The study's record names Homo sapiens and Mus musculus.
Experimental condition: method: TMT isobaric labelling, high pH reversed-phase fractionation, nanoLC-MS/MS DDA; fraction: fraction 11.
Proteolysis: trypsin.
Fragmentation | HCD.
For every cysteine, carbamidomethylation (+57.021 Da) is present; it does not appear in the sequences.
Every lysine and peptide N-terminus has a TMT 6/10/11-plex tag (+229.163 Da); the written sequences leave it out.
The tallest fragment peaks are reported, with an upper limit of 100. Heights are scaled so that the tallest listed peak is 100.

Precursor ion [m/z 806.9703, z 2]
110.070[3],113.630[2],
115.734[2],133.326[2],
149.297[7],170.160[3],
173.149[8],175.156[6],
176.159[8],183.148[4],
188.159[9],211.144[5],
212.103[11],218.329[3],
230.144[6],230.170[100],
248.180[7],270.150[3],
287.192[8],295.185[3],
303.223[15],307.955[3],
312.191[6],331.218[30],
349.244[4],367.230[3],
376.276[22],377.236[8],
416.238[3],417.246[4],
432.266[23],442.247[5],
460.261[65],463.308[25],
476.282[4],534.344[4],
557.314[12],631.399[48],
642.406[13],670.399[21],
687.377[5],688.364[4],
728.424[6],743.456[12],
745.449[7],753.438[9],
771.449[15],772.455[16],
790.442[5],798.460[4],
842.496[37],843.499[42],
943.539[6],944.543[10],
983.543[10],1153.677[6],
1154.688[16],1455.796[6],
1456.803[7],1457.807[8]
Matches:
- TEPLTPNPASK (prob. 0.99)
Elemental formula: C66[13C]8H123N15[15N]2O22
Calculated mass: 1611.9238 Da
Share of listed intensity explained: 67%
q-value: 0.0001
Order not shown by the fragments: none
Explained peaks: 230.170 -> cleaved tag, 460.261 -> b2, 631.399 -> y4, 842.496 -> y6, 331.218 -> b1, 463.308 -> y2, 432.266 -> a2, 376.276 -> y1, 670.399 -> b4, 303.223 -> a1, 771.449 -> b5, 642.406 -> a4, 557.314 -> b3, 743.456 -> a5, 212.103 -> int. PN, 753.438 -> b5-H2O, 745.449 -> y5, 312.191 -> int. PLT, 943.539 -> y7, 1153.677 -> y9, 442.247 -> b2-H2O, 211.144 -> int. PL, 183.148 -> int. PL-CO, 534.344 -> y3, 798.460 -> prec-NH3++